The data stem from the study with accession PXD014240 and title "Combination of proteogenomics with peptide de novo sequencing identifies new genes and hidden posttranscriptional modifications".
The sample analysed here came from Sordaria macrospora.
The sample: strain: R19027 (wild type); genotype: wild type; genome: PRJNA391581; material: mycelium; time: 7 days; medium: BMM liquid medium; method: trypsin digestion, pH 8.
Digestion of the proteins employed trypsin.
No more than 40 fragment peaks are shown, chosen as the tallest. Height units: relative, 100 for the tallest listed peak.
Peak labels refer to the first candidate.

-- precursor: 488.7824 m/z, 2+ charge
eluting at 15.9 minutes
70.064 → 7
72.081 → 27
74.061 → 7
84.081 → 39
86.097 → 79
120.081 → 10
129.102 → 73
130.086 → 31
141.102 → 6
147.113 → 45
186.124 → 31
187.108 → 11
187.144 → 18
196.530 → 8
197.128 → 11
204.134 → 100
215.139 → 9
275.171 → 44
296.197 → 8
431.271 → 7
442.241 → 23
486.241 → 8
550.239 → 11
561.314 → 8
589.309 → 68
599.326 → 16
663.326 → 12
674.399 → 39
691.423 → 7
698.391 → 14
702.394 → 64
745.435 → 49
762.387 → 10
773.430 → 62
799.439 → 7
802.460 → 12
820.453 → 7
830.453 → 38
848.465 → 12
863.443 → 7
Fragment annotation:
y4	431.27
y6	691.42
y7	820.45
b8	802.46
y6-NH3	674.40
b6-H2O	599.33
a2	129.10
immonium V	72.08
immonium K-NH3	84.08
immonium L/I	86.10
immonium F	120.08
Assignment: VGEFLAGKR
Match probability: 0.70
Measured neutral mass: 975.550 Da